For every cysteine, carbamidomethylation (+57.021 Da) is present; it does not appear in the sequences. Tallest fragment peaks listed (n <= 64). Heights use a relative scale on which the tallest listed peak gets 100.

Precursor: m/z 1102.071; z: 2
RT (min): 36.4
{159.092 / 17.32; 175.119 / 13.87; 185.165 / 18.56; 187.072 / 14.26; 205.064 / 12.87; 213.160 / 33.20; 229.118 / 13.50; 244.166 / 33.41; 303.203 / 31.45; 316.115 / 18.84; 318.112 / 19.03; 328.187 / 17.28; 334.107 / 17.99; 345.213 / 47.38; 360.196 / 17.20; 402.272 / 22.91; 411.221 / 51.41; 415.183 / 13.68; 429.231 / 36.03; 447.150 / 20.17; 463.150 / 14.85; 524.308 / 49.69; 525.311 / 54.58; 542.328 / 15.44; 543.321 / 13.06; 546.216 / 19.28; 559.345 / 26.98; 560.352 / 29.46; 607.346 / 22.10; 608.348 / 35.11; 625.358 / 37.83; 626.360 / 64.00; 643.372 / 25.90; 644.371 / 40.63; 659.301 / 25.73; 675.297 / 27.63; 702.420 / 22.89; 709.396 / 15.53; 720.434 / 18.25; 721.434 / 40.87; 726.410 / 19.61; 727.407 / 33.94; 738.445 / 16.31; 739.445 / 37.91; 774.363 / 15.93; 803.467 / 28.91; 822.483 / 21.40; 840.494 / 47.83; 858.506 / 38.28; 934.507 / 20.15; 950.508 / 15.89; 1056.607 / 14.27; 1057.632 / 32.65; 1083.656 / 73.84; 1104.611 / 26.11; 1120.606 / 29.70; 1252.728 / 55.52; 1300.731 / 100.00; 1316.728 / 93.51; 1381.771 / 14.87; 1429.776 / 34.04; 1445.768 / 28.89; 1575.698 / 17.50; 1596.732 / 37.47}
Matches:
1. VIM[+15.9949]GEEVEPVGLMTGSGVVGVK (98%)
Chemical formula: C95H163N23O32S2
Theoretical neutral mass: 2202.1276 Da
Matched intensity: 24%
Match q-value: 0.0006
Protein match: Multifunctional protein CAD (CAD, P27708)
Protein positions: 1241-1262
Protein's organism: Homo sapiens
Observed mass: 2202.127 Da
Order not shown by the fragments: V1-I2, G4-E6, P9-V10, G11-L12, G15-V18, G20-K22
Fragment annotation: 185.165 (a(2)); 213.160 (b(2)); 303.203 (y(3)); 316.115 (int. GEE); 334.107 (int. M[+15.9949]GE); 360.196 (b(3)); 402.272 (y(4)); 415.183 (int. GEEV); 463.150 (int. M[+15.9949]GEE); 675.297 (b(6)); 702.420 (y(8)); 774.363 (b(7)); 803.467 (y(9)); 934.507 (y(10)); 1104.611 (y(12)); 1300.731 (y(14)); 1429.776 (y(15))

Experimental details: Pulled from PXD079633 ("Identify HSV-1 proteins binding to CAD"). The sample analysed here came from Homo sapiens. Sample conditions: strain: HEK293T; material: cell lysate; genotype: overexpression of Flag-tagged CAD; treatment: HSV-1 infection. Proteolysis: trypsin. Fragmentation was carried out by HCD, with Q Exactive as the instrument.